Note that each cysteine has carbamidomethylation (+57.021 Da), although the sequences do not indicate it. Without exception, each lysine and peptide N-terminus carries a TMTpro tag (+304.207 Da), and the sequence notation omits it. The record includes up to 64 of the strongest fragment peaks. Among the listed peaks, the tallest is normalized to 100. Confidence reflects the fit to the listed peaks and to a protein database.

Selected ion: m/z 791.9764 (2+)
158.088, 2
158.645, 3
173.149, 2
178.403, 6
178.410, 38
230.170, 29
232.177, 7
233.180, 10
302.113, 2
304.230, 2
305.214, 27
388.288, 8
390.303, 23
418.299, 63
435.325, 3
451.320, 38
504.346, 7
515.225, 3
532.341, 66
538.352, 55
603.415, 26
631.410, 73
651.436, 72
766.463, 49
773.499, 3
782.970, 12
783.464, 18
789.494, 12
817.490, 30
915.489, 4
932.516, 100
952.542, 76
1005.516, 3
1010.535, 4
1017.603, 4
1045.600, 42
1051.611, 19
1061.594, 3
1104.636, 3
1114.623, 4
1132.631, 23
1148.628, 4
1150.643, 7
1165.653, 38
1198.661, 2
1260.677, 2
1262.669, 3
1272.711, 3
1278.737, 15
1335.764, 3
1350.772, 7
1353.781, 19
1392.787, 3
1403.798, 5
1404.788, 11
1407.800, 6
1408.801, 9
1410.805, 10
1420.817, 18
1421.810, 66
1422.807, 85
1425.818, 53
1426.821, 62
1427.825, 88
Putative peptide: LNVWDLSK
Confidence: 0.99
Elemental formula: C61[13C]14H121N13[15N]4O19 | Calculated mass: 1581.9376 Da | Intensity explained: 60% | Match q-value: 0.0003 | Observed mass: 1581.938 Da
Labelled peaks: {"b5": 932.516, "y5": 952.542, "b3": 631.410, "y3": 651.436, "b2": 532.341, "b1": 418.299, "y2": 538.352, "y4": 766.463, "b6": 1045.600, "y7": 1165.653, "y1": 451.320, "b4": 817.490, "whole tag": 305.214, "a3": 603.415, "b7": 1132.631, "a1": 390.303, "y6": 1051.611, "parent-NH3++": 783.464, "parent-H2O++": 782.970, "a4": 789.494, "a2": 504.346, "a6": 1017.603, "b7-H2O": 1114.623, "y7-NH3": 1148.628, "b5-NH3": 915.489, "a7": 1104.636, "NVWD internal": 515.225, "WD internal": 302.113}

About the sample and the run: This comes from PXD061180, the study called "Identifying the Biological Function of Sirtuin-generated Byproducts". The sample under study is from Homo sapiens. Conditions of this sample: strain: HCT116; material: cell lysate; extract: soluble fraction after 48-58 °C heat gradient; multiplexed treatments: water control, O-acetyl-ADP-ribose, ADP-ribose, nicotinamide, NAD, AMP (1 mM each). Peptides were produced with trypsin as the protease. Measured on Orbitrap Fusion Lumos (HCD).